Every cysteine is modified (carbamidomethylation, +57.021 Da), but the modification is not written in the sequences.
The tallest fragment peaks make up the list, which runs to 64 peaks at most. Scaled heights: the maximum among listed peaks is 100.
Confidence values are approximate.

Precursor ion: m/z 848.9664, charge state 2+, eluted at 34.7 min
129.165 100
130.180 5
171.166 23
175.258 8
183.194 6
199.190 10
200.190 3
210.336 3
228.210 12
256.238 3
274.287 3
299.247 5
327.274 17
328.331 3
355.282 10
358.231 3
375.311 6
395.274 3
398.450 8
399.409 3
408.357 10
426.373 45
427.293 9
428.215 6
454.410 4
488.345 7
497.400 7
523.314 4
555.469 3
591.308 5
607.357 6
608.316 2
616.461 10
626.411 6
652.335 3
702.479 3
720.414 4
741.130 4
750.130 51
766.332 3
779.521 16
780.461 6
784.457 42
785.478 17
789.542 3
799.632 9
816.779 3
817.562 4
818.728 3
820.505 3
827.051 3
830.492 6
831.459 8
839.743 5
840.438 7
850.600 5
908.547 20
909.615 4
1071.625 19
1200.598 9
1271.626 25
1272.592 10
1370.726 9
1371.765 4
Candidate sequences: {"VVKVAEYEYQLTVR": "60%"}
Fragment matches:
- 1200.598: y9
- 1271.626: y10 +A
- 299.247: a3
- 840.438: precursor-NH3^2

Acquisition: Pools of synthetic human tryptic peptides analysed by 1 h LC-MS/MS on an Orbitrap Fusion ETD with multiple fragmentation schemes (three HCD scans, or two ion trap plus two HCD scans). Experimental condition: run type: standard. Spectra were acquired by HCD fragmentation. These are synthetic peptides, not a digest.